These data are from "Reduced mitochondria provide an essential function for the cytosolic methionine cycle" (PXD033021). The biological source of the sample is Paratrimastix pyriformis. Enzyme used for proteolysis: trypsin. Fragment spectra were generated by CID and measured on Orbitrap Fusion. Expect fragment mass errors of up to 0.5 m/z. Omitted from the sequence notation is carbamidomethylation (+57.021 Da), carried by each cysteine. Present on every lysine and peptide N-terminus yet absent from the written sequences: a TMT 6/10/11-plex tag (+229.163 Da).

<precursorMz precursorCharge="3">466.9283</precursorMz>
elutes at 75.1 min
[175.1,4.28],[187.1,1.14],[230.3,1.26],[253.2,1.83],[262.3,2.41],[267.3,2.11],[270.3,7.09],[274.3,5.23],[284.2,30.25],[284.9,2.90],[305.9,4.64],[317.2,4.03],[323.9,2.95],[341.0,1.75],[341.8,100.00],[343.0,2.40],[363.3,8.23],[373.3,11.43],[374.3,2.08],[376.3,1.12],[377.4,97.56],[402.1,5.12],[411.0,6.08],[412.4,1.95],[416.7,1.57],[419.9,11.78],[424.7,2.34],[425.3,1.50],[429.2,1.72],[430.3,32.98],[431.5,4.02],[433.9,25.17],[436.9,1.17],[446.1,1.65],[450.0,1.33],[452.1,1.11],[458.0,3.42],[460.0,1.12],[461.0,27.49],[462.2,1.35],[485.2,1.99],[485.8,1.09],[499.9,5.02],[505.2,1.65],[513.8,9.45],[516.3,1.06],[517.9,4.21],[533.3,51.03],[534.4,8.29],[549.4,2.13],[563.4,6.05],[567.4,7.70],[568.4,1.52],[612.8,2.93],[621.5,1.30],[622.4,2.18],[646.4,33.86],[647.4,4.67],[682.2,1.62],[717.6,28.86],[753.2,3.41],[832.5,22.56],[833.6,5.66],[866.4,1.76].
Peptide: SIHDALCVVR (0.99)
PTMs: only the fixed ones
Molecular formula: C57[13C]4H104N17[15N]O17S
Monoisotopic mass: 1397.7652 Da
Bond coverage: 9 of 9
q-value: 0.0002
Taxon: Paratrimastix pyriformis
Ions assigned:
mz,ion
175.1,y1 +R
274.3,y2 +V
373.3,y3 +V
533.3,y4 +C
267.3,y4++
646.4,y5 +L
717.6,y6 +A
832.5,y7 +D
317.2,b1 +S
430.3,b2 +I
567.4,b3 +H
284.2,b3++
341.8,b4++ +D
377.4,b5++ +A
433.9,b6++ +L
513.8,b7++ +C
563.4,b8++ +V
612.8,b9++ +V
549.4,b3-H2O
461.0,p-H2O+++
374.3,y3 M+1
431.5,b2 M+1
534.4,y4 M+1
568.4,b3 M+1
647.4,y5 M+1
833.6,y7 M+1